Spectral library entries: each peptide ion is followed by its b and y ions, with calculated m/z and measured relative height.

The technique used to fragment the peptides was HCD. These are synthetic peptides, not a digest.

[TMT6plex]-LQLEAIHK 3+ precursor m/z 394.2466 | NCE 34
(147.113, 4) = y1
(284.172, 46) = y2
(343.254, 55) = b1
(397.256, 7) = y3
(468.293, 19) = y4
(471.313, 100) = b2
(584.397, 22) = b3
(597.336, 15) = y5
(713.440, 5) = b4

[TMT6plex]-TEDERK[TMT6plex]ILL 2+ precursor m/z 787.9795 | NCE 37
(331.218, 17) = b1
(436.318, 18) = y5^2
(460.260, 14) = b2
(500.839, 95) = y6^2
(558.353, 18) = y7^2
(575.287, 100) = b3
(609.348, 24) = b6^2
(622.874, 5) = y8^2
(665.890, 48) = b7^2
(704.330, 18) = b4
(715.528, 21) = y4
(722.432, 54) = b8^2
(860.431, 19) = b5
(871.629, 22) = y5
(1000.672, 75) = y6
(1115.699, 10) = y7
(1244.741, 8) = y8

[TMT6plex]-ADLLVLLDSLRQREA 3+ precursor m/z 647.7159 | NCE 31
(416.234, 11) = b2
(430.241, 100) = y7^2
(642.402, 22) = b4
(741.471, 22) = b5
(1082.666, 11) = b8

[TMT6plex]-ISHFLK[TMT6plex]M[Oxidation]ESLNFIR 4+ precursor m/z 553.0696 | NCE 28
(284.176, 67) = b3^2
(357.710, 100) = b4^2
(395.590, 67) = b6^3
(487.616, 67) = b8^3
(516.627, 33) = b9^3
(548.311, 100) = y11^3
(549.314, 100) = y4
(567.345, 100) = b3
(691.887, 100) = y9^2
(748.429, 67) = y10^2
(749.430, 33) = y6

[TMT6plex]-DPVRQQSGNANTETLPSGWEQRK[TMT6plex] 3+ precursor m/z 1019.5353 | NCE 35
(330.721, 32) = y3^2
(345.197, 96) = b1
(376.276, 38) = y1
(516.793, 6) = y6^2
(541.318, 8) = b3
(606.320, 12) = b9^2
(608.835, 86) = y8^2
(641.839, 12) = b10^2
(660.435, 18) = y3
(665.377, 16) = y9^2
(697.419, 6) = b4
(698.860, 30) = b11^2
(715.901, 20) = y10^2
(749.384, 22) = b12^2
(789.478, 6) = y4
(813.905, 62) = b13^2
(864.429, 56) = b14^2
(920.971, 18) = b15^2
(1032.579, 10) = y6
(1052.535, 10) = y17^2
(1119.611, 12) = y7
(1216.664, 100) = y8
(1329.748, 10) = y9
(1356.704, 32) = y22^2
(1430.795, 16) = y10

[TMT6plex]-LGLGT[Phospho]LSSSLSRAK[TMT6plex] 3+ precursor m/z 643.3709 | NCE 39
(302.211, 8) = y3^2
(343.254, 63) = b1
(345.727, 10) = y4^2
(376.276, 70) = y1
(400.276, 39) = b2
(402.269, 13) = y5^2
(445.785, 13) = y6^2
(447.313, 60) = y2
(489.301, 22) = y7^2
(513.360, 29) = b3
(532.817, 28) = y8^2
(570.381, 19) = b4
(589.359, 100) = y9^2
(690.446, 4) = y4
(803.530, 4) = y5
(977.594, 6) = y7
(1064.626, 11) = y8
(1177.710, 4) = y9

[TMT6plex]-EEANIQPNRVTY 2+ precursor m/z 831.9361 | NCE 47
(182.081, 4) = y1
(283.129, 4) = y2
(359.213, 30) = b1
(488.255, 45) = b2
(538.298, 3) = y4
(559.292, 39) = b3
(673.335, 100) = b4
(741.399, 2) = b11^2
(749.394, 8) = y6
(786.419, 15) = b5
(877.453, 2) = y7
(914.478, 8) = b6
(1104.580, 1) = y9
(1175.617, 2) = y10